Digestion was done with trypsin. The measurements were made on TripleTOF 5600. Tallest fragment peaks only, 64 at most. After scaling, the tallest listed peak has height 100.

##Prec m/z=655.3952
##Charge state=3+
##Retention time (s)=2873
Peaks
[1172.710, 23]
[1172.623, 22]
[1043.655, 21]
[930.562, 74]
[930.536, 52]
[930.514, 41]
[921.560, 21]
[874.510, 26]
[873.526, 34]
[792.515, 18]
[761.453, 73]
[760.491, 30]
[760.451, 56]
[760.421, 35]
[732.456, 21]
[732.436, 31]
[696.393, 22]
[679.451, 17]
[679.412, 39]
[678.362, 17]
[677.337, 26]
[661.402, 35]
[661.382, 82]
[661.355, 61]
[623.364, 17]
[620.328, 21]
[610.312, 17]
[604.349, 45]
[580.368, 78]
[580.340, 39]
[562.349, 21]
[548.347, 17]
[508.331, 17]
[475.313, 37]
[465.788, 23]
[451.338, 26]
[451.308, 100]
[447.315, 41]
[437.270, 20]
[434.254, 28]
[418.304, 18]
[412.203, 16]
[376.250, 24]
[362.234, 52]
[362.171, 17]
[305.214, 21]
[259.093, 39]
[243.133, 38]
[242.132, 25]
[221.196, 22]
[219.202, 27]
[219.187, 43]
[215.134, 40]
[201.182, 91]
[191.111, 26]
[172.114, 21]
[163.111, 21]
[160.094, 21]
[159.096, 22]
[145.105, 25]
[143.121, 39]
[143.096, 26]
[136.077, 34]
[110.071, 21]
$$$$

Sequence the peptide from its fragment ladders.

Precursor m/z 655.3952 at 3+ works out to 1963.164 Da neutral mass.

y series from the C-terminal end, starting value H2O + H+ (19.018):
y2 580.368: +561.350 = maybe E + K(+304.21); order not shown
y4 792.515: +212.147 = maybe L/I + V; order not shown
y5 921.560: +129.045 = E
What remains between the final y ion and the whole peptide (MH+)? 1042.61 = a gap, left open

The b series goes from the N-terminus, and its starting value is a proton (1.007):
b1 362.234: +361.227 = G with the terminal +304.21
b2 475.313: +113.079 = L/I
b3 604.349: +129.036 = E
b4 661.382: +57.033 = G
b5 760.451: +99.069 = V
b6 873.526: +113.075 = L/I
b7 930.562: +57.036 = G
b8 1043.655: +113.093 = L/I

These steps get as far as [iTRAQ8plex]-GLEGVLGLE{212.147}{561.350}, leaving the gaps open. Each L may be isoleucine.

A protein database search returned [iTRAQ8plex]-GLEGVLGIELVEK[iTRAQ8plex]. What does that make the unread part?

The gap of 212.147 is LV, calculated 212.152.
The gap of 561.350 is EK[iTRAQ8plex], calculated 561.343.
The peptide's calculated mass is 1963.182 Da.

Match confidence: 0.99
What each peak is:
* 305.21 = intact tag
* 362.23 = b(1)+
* 447.32 = a(2)+
* 475.31 = b(2)+
* 562.35 = y(2)-H2O+
* 580.37 = y(2)+
* 604.35 = b(3)+
* 661.38 = b(4)+
* 732.46 = a(5)+
* 760.45 = b(5)+
* 792.52 = y(4)+
* 873.53 = b(6)+
* 921.56 = y(5)+
* 930.56 = b(7)+
* 1043.66 = b(8)+